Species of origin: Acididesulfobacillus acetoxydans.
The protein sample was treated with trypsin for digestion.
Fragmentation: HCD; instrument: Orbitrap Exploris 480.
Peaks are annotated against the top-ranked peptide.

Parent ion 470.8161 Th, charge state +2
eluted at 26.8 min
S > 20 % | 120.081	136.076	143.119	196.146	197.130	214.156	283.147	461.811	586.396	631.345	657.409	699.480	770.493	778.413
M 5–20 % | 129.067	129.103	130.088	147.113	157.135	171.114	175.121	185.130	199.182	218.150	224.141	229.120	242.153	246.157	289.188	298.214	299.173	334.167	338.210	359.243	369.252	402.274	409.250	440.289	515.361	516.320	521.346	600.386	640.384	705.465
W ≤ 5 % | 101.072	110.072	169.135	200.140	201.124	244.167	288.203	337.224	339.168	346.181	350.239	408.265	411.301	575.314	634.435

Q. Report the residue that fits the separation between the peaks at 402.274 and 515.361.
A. Between the peaks lies a gap of 113.087, matching leucine or isoleucine (L/I), for which the residue mass is 113.084.

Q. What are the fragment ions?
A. y1 +K (147.113); y2 +A (218.150); y3 +A (289.188); y4 +L (402.274); y5 +L (515.361); y6 +A (586.396); y7 +I (699.480); y7(2+) (350.239); b2 +QI (242.153); y1-18 (129.103); y1-17 (130.088); y2-18 (200.140); y2-17 (201.124); b2-18 (224.141); b3-18 (337.224); b3-17 (338.210); b4-18 (408.265); b4-17 (409.250); b5-18 (521.346); b6-18 (634.435); b7-18 (705.465); a1 (101.072); a2 (214.156); p-18(2+) (461.811); int(IIA) (298.214); int(ALLA) (369.252); int(IIAL) (411.301)

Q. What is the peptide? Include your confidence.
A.
1) QIIALLAAK [0.99]

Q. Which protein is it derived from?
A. Endolytic murein transglycosylase (mltG, A0A8S0W3D7), residues 128 to 136.

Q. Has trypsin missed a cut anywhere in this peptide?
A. Missed sites: 0.

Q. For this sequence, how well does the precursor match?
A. Using the theoretical m/z of 470.8131, one obtains an error of +6.3 ppm.